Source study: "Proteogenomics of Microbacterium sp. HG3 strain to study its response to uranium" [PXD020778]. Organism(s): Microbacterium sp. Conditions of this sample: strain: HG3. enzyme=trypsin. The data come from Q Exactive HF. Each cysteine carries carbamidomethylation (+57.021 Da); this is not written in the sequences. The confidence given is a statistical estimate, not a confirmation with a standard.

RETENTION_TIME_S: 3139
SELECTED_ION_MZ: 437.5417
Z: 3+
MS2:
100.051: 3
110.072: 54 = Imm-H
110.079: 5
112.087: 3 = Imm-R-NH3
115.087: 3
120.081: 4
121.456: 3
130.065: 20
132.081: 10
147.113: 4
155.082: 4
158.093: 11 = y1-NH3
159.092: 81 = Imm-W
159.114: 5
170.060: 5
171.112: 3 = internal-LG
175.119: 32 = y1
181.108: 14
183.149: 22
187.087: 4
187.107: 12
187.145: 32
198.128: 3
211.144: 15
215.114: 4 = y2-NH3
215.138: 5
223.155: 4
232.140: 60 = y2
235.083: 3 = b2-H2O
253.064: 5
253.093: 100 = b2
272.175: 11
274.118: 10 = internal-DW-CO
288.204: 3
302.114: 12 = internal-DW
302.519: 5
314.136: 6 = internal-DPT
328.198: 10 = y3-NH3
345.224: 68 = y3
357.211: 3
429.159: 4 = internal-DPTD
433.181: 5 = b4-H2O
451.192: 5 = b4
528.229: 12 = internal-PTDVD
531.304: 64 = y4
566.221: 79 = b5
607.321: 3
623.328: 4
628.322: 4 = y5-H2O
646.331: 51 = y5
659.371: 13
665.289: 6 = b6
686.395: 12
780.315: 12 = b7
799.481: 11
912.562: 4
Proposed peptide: HDPTDVDWLGR - firm
PTMs: none; Molecular formula: C57H83N17O19; Precursor mass error: -1.4 ppm; Matched intensity: 74%; Bond coverage: 8 of 10; Observed mass: 1309.603 Da; Stretches of unproven order: H1-D2, P3-T4